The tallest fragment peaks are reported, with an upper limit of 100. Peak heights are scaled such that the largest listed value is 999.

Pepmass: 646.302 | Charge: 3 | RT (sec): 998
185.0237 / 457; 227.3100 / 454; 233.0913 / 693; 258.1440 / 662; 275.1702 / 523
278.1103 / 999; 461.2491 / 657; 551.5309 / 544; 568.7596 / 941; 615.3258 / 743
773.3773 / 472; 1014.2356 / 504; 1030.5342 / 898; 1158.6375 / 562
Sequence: YNNSNDAQGGNKNVWQK - 90%
Elemental formula: C81H121N27O29
Matched intensity: 54%
Backbone bonds with an ion: 6 of 16
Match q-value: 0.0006
Stretches of unproven order: Y1-N2, S4-D6, A7-Q8, G9-V14, Q16-K17
Peak annotations: 258.1440 (y2-17); 275.1702 (y2); 278.1103 (b2); 461.2491 (y3); 615.3258 (y11^2); 773.3773 (y14^2); 1030.5342 (y9)

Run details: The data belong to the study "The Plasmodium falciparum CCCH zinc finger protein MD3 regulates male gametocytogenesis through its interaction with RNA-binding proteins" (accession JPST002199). Recorded for this sample: organism: Plasmodium falciparum. The protein sample was treated with trypsin for digestion. Fragmentation | HCD.